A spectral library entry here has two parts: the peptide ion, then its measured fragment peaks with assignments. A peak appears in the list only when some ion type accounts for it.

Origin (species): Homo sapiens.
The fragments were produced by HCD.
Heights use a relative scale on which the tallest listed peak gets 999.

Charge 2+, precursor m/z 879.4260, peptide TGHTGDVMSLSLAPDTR
MZ=276.167|INT=999 y2
MZ=1462.723|INT=694 y14
MZ=1361.677|INT=625 y13
MZ=1090.557|INT=562 y10
MZ=296.135|INT=475 b3
MZ=959.517|INT=390 y9
MZ=870.424|INT=387 precursor-H2O^2+
MZ=488.247|INT=386 y4
MZ=759.403|INT=324 y7
MZ=800.395|INT=295 y15^2+
MZ=1189.628|INT=294 y11
MZ=791.388|INT=257 y15-H2O^2+
MZ=559.284|INT=251 y5
MZ=397.184|INT=219 b4
MZ=668.300|INT=207 b7
MZ=1270.611|INT=206 b13
MZ=569.232|INT=198 b6
MZ=1304.649|INT=166 y12
MZ=872.487|INT=148 y8
MZ=799.336|INT=127 b8
MZ=175.119|INT=124 y1
MZ=239.114|INT=119 int HT
MZ=1482.688|INT=110 b15
MZ=999.460|INT=107 b10
MZ=981.447|INT=101 b10-H2O
MZ=672.369|INT=101 y6
MZ=1181.564|INT=99 b12-H2O
MZ=650.288|INT=98 b7-H2O
MZ=1086.495|INT=90 b11
MZ=1199.579|INT=90 b12
MZ=278.125|INT=85 b3-H2O
MZ=551.221|INT=77 b6-H2O
MZ=1464.678|INT=73 b15-H2O
MZ=640.306|INT=70 a7
MZ=886.375|INT=69 b9
Estimated probability: 99%

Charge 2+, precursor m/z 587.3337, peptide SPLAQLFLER
MZ=876.492|INT=999 y7
MZ=805.456|INT=699 y6
MZ=677.395|INT=576 y5
MZ=564.313|INT=517 y4
MZ=989.574|INT=486 y8
MZ=157.097|INT=466 a2
MZ=298.175|INT=404 b3
MZ=185.092|INT=344 b2
MZ=280.165|INT=307 b3-H2O
MZ=175.119|INT=296 y1
MZ=183.149|INT=248 int PL-CO
MZ=211.144|INT=197 int PL
MZ=788.431|INT=193 y6-NH3
MZ=369.212|INT=166 b4
MZ=120.081|INT=157 imm(F)
MZ=417.244|INT=122 y3
MZ=282.180|INT=109 int PLA
MZ=304.160|INT=81 y2
MZ=185.128|INT=51 int LA
MZ=157.133|INT=47 int LA-CO
MZ=341.218|INT=42 a4
MZ=543.822|INT=39 y9^2+
MZ=351.202|INT=38 b4-H2O
MZ=200.103|INT=37 int AQ
MZ=313.187|INT=35 int LAQ
MZ=261.159|INT=34 int LF
MZ=400.215|INT=32 y3-NH3
MZ=157.109|INT=31 y1-H2O
MZ=787.445|INT=31 y6-H2O
Estimated probability: 99%

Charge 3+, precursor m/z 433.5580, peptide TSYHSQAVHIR
MZ=425.261|INT=999 y3
MZ=474.262|INT=820 y8^2+
MZ=810.456|INT=774 y7
MZ=110.071|INT=609 imm(H)
MZ=136.076|INT=542 imm(Y)
MZ=301.129|INT=417 int YH
MZ=595.368|INT=383 y5
MZ=599.310|INT=378 y10^2+
MZ=161.092|INT=360 a2
MZ=465.256|INT=337 y8-H2O^2+
MZ=288.202|INT=330 y2
MZ=213.134|INT=321 y3^2+
MZ=524.328|INT=304 y4
MZ=175.119|INT=284 y1
MZ=370.865|INT=278 y9^3+
MZ=405.733|INT=273 y7^2+
MZ=723.424|INT=269 y6
MZ=555.792|INT=265 y9^2+
MZ=189.087|INT=234 b2
MZ=427.553|INT=226 precursor-H2O^3+
MZ=316.511|INT=203 y8^3+
MZ=775.333|INT=196 b7
MZ=399.874|INT=190 y10^3+
MZ=388.162|INT=165 int SYH
MZ=370.150|INT=117 int SYH-H2O
MZ=273.134|INT=104 int YH-CO
MZ=546.790|INT=98 y9-H2O^2+
MZ=704.298|INT=97 b6
Estimated probability: 99%